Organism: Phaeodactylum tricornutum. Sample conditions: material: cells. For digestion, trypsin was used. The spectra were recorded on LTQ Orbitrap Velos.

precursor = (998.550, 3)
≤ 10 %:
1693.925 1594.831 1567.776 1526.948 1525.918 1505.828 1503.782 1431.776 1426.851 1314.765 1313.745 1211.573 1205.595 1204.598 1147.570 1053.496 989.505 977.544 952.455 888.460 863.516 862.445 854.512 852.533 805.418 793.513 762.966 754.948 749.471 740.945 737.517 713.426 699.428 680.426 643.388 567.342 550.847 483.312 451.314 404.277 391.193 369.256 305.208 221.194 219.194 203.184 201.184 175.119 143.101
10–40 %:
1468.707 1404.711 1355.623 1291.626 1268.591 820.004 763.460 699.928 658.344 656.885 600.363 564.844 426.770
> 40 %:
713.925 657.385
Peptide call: [iTRAQ8plex]-K[iTRAQ8plex]DLYANIVLSGGTTM[Oxidation]FPGISER, almost certain
Bonds covered: 17 of 21; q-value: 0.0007; Precursor neutral mass: 2992.628 Da
Identified fragments:
mz,ion
175.119,y1
369.256,b1^2+
391.193,y3
426.770,b2^2+
483.312,b3^2+
564.844,b4^2+
600.363,b5^2+
657.385,b6^2+
658.344,y6
713.925,b7^2+
737.517,b1
754.948,b8-17^2+
763.460,b8^2+
805.418,y7
820.004,b9^2+
852.533,b2
854.512,b10-18^2+
863.516,b10^2+
888.460,y8-64
952.455,y8
989.505,y9-64
1053.496,y9
1147.570,y11-64
1204.598,y12-64
1205.595,y12-64 13C
1211.573,y11
1268.591,y12
1291.626,y13-64
1313.745,b6
1355.623,y13
1404.711,y14-64
1426.851,b7
1468.707,y14
1503.782,y15-64
1525.918,b8
1567.776,y15